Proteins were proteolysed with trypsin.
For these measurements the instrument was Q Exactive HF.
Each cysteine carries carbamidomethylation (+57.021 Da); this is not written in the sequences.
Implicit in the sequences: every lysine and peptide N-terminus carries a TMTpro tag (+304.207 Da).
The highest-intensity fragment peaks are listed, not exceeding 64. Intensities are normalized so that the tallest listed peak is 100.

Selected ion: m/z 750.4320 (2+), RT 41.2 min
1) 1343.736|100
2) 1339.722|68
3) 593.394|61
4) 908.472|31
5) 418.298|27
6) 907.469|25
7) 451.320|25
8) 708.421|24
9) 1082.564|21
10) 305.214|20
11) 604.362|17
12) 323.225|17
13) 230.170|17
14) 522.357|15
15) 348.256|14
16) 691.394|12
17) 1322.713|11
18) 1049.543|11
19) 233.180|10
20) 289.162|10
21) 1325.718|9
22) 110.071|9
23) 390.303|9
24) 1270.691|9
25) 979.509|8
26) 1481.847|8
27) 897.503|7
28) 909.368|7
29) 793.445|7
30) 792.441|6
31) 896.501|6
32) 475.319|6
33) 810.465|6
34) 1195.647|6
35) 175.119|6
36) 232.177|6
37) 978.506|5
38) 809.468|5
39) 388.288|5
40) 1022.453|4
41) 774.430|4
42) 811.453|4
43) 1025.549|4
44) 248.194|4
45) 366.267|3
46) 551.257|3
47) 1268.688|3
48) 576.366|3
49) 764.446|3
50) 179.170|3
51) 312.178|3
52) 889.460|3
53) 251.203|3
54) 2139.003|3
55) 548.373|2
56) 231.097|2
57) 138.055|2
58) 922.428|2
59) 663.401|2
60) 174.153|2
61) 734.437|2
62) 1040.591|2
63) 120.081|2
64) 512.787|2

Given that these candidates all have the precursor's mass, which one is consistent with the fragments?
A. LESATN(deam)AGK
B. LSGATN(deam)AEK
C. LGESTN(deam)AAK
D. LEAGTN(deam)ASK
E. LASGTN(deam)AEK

C, peptide LGESTN(deam)AAK. Matches (b and y ions) = 4 for A, 5 for B, 16 for C, 4 for D and 6 for E.

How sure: 99%
Fragment ions: 305.214 (whole tag), 390.303 (a1), 418.298 (b1), 451.320 (y1), 475.319 (b2), 522.357 (y2), 576.366 (a3), 593.394 (y3), 604.362 (b3), 663.401 (a4), 691.394 (b4), 708.421 (y4), 764.446 (a5), 774.430 (b5-H2O), 792.441 (b5), 809.468 (y5), 889.460 (b6-H2O), 896.501 (y6), 897.503 (y6 iso1), 907.469 (b6), 978.506 (b7), 1025.549 (y7), 1049.543 (b8), 1082.564 (y8)